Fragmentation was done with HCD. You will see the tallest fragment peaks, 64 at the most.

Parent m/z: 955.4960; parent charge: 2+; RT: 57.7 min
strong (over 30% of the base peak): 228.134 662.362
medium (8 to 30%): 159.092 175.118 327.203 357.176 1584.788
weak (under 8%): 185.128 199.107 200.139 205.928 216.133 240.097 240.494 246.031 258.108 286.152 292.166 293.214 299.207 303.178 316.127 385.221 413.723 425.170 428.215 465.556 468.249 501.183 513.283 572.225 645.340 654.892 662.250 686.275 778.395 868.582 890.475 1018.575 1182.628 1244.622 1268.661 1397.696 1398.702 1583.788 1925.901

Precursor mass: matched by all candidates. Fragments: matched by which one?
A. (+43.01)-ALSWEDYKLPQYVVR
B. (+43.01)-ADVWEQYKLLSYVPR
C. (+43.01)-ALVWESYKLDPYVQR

Pick C, (+43.01)-ALVWESYKLDPYVQR. Compare the matched b and y ions: 2 for A, 2 for B and 11 for C.

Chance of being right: 99%
Labelled peaks:
ion	m/z
y5	662.362
b2	228.134
b3	327.203
imm. W	159.092
y1	175.118
y12 isotope	1584.788
y7	890.475
y5-NH3	645.340
y10	1268.661
a3	299.207
y12	1583.788
y8	1018.575
y11 isotope	1398.702
b4	513.283
y11	1397.696
a2	200.139
y2	303.178
WE internal	316.127
y3-NH3	385.221
YK internal	292.166
y2-NH3	286.152